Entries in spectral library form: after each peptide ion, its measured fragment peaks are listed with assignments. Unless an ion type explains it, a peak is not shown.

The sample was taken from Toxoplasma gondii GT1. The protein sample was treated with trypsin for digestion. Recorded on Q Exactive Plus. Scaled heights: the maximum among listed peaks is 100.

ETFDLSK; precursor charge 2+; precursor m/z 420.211
m/z = 60.0451; rel = 9; ion = immonium S
m/z = 74.0606; rel = 10; ion = immonium T
m/z = 84.0450; rel = 15; ion = immonium E-H2O
m/z = 84.0813; rel = 16; ion = immonium K-NH3
m/z = 86.0969; rel = 33; ion = immonium L/I
m/z = 101.1074; rel = 3; ion = immonium K
m/z = 102.0553; rel = 12; ion = a1
m/z = 120.0808; rel = 100; ion = immonium F
m/z = 129.1021; rel = 24; ion = y1-H2O
m/z = 130.0863; rel = 11; ion = y1-NH3
m/z = 147.1126; rel = 26; ion = y1
m/z = 173.1275; rel = 2; ion = LS-CO internal
m/z = 201.1229; rel = 5; ion = LS internal
m/z = 203.1020; rel = 4; ion = a2
m/z = 213.0865; rel = 8; ion = b2-H2O
m/z = 216.1340; rel = 10; ion = y2-H2O
m/z = 229.1171; rel = 2; ion = DL internal
m/z = 234.1444; rel = 44; ion = y2
m/z = 235.1077; rel = 4; ion = FD-CO internal
m/z = 263.1020; rel = 15; ion = FD internal
m/z = 305.1639; rel = 6; ion = y5 2+
m/z = 316.1491; rel = 1; ion = DLS internal
m/z = 329.2169; rel = 2; ion = y3-H2O
m/z = 347.2282; rel = 22; ion = y3
m/z = 355.6887; rel = 1; ion = y6 2+
m/z = 360.1559; rel = 3; ion = b3-H2O
m/z = 364.1497; rel = 1; ion = TFD internal
m/z = 376.1865; rel = 2; ion = FDL internal
m/z = 444.2440; rel = 4; ion = y4-H2O
m/z = 462.2550; rel = 35; ion = y4
m/z = 475.1799; rel = 5; ion = b4-H2O
m/z = 591.3125; rel = 3; ion = y5-H2O
m/z = 609.3229; rel = 19; ion = y5
m/z = 710.3644; rel = 1; ion = y6
Probability: 0.99